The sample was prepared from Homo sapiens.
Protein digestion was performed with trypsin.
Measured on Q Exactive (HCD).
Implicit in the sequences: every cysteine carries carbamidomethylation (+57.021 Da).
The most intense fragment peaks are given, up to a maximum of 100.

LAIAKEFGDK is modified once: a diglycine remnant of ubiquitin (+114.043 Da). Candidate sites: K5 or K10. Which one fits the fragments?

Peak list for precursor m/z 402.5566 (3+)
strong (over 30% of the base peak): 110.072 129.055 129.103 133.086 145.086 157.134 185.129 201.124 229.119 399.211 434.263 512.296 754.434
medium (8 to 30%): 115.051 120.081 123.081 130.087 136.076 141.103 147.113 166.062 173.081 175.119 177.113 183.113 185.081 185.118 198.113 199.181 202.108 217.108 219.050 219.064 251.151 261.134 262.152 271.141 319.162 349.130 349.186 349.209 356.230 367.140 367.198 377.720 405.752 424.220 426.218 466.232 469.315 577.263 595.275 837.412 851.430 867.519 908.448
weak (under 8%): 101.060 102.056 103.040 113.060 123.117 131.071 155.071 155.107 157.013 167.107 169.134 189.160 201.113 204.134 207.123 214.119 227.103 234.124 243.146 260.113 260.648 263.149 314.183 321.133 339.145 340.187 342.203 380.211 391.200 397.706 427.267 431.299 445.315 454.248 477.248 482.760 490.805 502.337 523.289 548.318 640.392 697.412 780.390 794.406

The modification is placed on K5, which gives LAIAK[+114.0429]EFGDK. Placement on K5 fits y1+ at 147.113, y4+ at 466.232 and y5+ at 595.275; placement on K10 does not.

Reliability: near certain
Fragment annotation:
102.056: immonium E
120.081: immonium F
129.103: y1-H2O+
130.087: y1-NH3+
147.113: y1+
157.134: a2+
185.129: b2+
319.162: y3+
466.232: y4+
577.263: y5-H2O+
595.275: y5+
837.412: y6+
908.448: y7+